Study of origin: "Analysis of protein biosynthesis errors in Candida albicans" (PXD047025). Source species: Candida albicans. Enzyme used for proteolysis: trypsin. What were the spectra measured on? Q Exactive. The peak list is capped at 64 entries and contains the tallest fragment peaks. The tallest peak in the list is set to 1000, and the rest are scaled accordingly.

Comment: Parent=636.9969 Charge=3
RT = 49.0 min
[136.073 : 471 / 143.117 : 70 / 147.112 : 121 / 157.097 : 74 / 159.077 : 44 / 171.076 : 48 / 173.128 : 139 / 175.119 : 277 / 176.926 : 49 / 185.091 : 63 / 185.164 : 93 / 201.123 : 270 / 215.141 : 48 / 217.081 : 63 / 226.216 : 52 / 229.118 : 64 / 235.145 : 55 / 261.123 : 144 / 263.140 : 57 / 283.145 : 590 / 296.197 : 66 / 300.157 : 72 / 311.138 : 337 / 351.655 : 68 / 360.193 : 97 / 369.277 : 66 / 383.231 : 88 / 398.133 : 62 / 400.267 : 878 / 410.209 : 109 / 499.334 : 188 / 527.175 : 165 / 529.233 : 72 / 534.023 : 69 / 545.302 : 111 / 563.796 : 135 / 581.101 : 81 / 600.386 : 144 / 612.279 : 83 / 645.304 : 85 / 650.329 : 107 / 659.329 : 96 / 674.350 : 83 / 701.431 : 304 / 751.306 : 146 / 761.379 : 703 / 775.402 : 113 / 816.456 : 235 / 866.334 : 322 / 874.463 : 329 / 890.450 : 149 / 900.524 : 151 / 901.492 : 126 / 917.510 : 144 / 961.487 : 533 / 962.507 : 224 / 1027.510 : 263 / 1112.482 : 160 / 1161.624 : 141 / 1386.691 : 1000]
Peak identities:
136.073	immonium Y
147.112	y1
283.145	a2
311.138	b2
360.193	int PYV
410.209	b3
499.334	y4-H2O
563.796	y9^2
612.279	int PYVHD
890.450	y7
1027.510	y8
1386.691	y11
Top hit: FYVIPYVHDEEELKK
Confidence: high
Mass error: +1.0 ppm
Intensity explained: 32%
Bond coverage: 7 of 14
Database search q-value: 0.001
Protein: Altered inheritance of mitochondria protein 36, mitochondrial (AIM36, Q5ALN1)
Residues: 119-133
Residues whose order the peaks leave open: F1-Y2, P5-Y6, D9-K14
Apparently also in the isolation window: LSISISEAEVAR [z=2] - y1 175.119, b2 201.123, y6 674.350, y7 761.379, y8 874.463, y11 1161.624